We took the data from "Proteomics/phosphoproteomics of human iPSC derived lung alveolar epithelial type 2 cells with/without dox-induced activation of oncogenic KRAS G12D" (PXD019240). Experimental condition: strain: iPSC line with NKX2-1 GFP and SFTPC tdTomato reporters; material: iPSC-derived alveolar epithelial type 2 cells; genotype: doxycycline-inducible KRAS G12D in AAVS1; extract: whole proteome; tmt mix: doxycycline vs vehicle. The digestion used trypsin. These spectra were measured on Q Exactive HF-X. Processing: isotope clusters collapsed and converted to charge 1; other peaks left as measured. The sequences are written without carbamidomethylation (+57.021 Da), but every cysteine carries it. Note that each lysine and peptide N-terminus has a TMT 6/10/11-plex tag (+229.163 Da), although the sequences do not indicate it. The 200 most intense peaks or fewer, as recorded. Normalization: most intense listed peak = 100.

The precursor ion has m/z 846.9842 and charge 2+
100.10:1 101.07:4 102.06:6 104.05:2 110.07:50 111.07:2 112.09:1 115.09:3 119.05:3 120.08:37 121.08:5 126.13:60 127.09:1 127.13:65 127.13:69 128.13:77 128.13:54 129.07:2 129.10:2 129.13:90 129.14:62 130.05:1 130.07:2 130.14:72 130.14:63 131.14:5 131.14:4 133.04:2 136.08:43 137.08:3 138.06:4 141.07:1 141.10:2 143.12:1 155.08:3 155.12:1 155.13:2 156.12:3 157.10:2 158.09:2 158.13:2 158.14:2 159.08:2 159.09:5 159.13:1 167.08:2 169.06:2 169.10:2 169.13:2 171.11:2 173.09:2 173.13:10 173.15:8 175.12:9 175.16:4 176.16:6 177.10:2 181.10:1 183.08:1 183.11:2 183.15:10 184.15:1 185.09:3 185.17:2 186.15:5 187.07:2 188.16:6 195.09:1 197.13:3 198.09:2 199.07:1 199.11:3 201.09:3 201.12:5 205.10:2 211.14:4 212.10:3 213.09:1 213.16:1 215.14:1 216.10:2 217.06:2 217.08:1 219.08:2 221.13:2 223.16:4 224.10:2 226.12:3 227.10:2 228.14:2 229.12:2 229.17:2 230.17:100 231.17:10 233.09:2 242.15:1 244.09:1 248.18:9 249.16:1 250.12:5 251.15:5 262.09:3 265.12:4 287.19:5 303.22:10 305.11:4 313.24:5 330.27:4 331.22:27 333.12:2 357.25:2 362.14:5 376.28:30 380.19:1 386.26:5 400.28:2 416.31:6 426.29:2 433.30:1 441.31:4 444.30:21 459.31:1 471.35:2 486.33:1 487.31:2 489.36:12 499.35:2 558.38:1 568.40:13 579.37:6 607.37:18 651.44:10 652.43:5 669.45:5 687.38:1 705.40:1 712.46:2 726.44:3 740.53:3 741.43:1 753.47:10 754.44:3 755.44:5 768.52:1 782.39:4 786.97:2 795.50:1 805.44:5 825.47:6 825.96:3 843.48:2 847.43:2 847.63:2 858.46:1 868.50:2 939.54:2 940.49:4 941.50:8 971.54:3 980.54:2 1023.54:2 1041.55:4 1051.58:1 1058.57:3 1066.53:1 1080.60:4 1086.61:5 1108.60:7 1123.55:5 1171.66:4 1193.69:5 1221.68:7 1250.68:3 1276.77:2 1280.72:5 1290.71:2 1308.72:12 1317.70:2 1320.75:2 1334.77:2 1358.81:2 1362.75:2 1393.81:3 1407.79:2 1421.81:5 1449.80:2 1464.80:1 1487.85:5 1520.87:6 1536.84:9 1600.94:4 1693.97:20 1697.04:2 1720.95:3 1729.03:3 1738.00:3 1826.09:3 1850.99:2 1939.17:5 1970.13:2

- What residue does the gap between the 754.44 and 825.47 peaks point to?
  The gap amounts to 71.03; the matching residue is alanine (A) at residue mass 71.04.

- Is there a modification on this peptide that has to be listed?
  No, there is none to report.

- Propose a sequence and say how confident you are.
  TLYFADTYLK (firm)

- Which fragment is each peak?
  F immonium at 120.08 | F immonium 13C at 121.08 | reporter ion at 126.13 | reporter ion at 127.13 | reporter ion at 127.13 | reporter ion at 128.13 | reporter ion at 128.13 | reporter ion at 129.13 | reporter ion at 129.14 | reporter ion at 130.14 | reporter ion at 130.14 | reporter ion at 131.14 | reporter ion at 131.14 | Y immonium at 136.08 | Y immonium 13C at 137.08 | whole tag at 230.17 | whole tag 13C at 231.17 | a1 at 303.22 | b1 at 331.22 | y1 at 376.28 | a2 at 416.31 | b2-H2O at 426.29 | b2 at 444.30 | y2-H2O at 471.35 | y2 at 489.36 | a3 at 579.37 | b3 at 607.37 | y3 at 652.43 | a4 at 726.44 | y4 at 753.47 | b4 at 754.44 | b5 at 825.47 | y5 at 868.50 | y6 at 939.54 | b7-H2O at 1023.54 | b7 at 1041.55 | y7 at 1086.61 | b9 at 1317.70 | y9 at 1362.75

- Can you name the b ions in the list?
  b1, b2, b3, b4, b5, b7 and b9.